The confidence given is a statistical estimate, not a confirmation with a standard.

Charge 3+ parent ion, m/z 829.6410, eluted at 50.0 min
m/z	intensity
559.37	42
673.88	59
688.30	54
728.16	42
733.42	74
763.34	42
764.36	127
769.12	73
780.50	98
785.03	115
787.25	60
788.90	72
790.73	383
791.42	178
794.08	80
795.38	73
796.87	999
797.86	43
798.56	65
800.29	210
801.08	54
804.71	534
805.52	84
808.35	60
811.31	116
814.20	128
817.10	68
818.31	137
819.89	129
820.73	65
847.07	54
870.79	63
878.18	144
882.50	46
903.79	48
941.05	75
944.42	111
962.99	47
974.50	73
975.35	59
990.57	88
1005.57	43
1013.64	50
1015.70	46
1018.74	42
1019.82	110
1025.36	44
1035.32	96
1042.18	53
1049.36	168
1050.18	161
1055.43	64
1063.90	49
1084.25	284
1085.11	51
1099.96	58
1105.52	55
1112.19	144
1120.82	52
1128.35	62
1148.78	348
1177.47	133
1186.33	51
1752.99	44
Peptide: FVEWLKNAEEES(+79.97)ES(+79.97)EAEEGD
Reliability: 99%
PTMs: phosphorylation on S12 and phosphorylation on S14 | Error: -3.0 ppm | Explained intensity: 34% | Backbone bonds with an ion: 7 of 19 | Organism: Mus musculus | Neutral mass: 2485.901 Da
Ions assigned: {"y9+": 1112.19, "y18++": 1120.82, "b9++": 559.37, "b11++": 688.30, "b16++": 1019.82, "b17++": 1084.25, "b18++": 1148.78, "b19++": 1177.47, "b13-H3PO4++": 787.25, "b14-H3PO4++": 870.79, "b17-H3PO4++": 1035.32, "b18-H3PO4++": 1099.96, "b19-H3PO4++": 1128.35, "p-H3PO4+++": 796.87}

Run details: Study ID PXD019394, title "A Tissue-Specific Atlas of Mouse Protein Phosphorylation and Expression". Taxonomy: Mus musculus. Protease used: trypsin. Spectra were acquired by CID fragmentation; the instrument was LTQ Orbitrap. The fragment scans are low resolution (about ±0.5 m/z).